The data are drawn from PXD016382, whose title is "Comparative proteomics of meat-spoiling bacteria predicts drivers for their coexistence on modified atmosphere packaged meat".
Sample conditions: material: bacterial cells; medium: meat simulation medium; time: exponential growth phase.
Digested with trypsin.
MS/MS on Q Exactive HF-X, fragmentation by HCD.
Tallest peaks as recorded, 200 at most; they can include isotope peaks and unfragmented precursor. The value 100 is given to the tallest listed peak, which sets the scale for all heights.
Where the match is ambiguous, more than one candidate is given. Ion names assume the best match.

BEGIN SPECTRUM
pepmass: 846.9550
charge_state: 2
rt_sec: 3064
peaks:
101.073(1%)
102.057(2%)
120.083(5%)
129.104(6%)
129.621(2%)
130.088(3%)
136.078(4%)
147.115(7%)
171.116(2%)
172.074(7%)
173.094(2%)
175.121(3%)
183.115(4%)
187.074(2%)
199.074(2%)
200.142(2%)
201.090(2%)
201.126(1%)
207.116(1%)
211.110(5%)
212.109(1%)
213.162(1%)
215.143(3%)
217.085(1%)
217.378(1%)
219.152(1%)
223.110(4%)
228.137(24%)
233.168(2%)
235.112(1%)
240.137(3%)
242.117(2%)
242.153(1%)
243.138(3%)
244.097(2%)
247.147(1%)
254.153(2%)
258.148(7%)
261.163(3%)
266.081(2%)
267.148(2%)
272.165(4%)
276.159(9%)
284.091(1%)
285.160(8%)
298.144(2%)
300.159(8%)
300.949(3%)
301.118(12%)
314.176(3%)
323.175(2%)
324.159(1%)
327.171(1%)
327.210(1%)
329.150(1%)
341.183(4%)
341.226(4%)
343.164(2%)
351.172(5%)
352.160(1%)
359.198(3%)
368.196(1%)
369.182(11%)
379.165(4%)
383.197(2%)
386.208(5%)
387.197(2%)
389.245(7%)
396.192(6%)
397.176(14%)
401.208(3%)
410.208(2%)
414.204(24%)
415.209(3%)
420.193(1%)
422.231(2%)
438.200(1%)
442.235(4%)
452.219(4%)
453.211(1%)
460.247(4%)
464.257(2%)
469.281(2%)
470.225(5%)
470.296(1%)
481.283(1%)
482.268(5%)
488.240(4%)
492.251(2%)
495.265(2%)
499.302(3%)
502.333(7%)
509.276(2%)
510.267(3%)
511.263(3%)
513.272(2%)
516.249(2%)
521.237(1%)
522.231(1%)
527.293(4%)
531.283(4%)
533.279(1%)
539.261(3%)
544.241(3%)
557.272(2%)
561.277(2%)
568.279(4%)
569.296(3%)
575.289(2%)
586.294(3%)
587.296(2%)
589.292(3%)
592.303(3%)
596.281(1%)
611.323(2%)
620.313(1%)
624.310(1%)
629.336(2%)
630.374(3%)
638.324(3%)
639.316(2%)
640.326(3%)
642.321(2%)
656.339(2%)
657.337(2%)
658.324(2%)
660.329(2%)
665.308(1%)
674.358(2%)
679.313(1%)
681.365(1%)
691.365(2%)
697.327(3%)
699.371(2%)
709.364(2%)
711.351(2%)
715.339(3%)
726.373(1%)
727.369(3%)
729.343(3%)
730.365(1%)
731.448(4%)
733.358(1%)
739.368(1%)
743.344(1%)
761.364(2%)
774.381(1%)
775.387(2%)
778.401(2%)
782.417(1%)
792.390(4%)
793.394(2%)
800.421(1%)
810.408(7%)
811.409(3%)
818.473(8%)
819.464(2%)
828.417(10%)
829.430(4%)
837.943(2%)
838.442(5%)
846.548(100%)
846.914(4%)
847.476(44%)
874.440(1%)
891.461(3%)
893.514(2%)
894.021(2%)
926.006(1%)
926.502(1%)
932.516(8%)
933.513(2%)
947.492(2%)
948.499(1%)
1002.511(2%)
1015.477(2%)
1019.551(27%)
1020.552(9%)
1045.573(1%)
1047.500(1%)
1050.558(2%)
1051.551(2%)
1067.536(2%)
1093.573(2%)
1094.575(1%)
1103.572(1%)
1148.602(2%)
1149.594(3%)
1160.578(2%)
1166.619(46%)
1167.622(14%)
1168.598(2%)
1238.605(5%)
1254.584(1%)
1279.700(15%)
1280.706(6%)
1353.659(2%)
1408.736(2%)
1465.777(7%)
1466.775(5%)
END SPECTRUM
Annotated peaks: 147.115 (y1+ +K), 276.159 (y2+ +E), 389.245 (y3+ +I), 502.333 (y4+ +L), 818.473 (y7+ +STQ), 932.516 (y8+ +N), 1019.551 (y9+ +S), 1166.619 (y10+ +F), 1279.700 (y11+ +I), 1465.777 (y13+ +GE), 228.137 (b2+ +LN), 285.160 (b3+ +G), 414.204 (b4+ +E), 527.293 (b5+ +I), 674.358 (b6+ +F), 129.104 (y1-H2O+), 130.088 (y1-NH3+), 258.148 (y2-H2O+), 1148.602 (y10-H2O+), 1149.594 (y10-NH3+), 211.110 (b2-NH3+), 267.148 (b3-H2O+), 396.192 (b4-H2O+), 397.176 (b4-NH3+), 509.276 (b5-H2O+), 510.267 (b5-NH3+), 200.142 (a2+), 386.208 (a4+), 837.943 (precursor-H2O++), 838.442 (precursor-NH3++), 172.074 (internal NG), 187.074 (internal GE), 207.116 (internal FS-CO), 215.143 (internal EI-CO), 233.168 (internal IF-CO), 235.112 (internal FS), 242.153 (internal QL), 243.138 (internal EI), 261.163 (internal IF), 300.159 (internal GEI), 301.118 (internal NGE), 101.073 (imm(Q)), 102.057 (imm(E)), 120.083 (imm(F)), 415.209 (b4+ isotope), 933.513 (y8+ isotope), 1020.552 (y9+ isotope), 1167.622 (y10+ isotope), 1280.706 (y11+ isotope), 1466.775 (y13+ isotope)
Call: LNGEIFSNSTQLIEK (0.98)
Modified residues: none | Calculated mass: 1691.8730 Da | Mass error: +13.2 ppm | Protein's organism: Carnobacterium divergens | Neutral mass: 1691.895 Da | Order not fixed by the main ion series: L1-N2, S9-Q11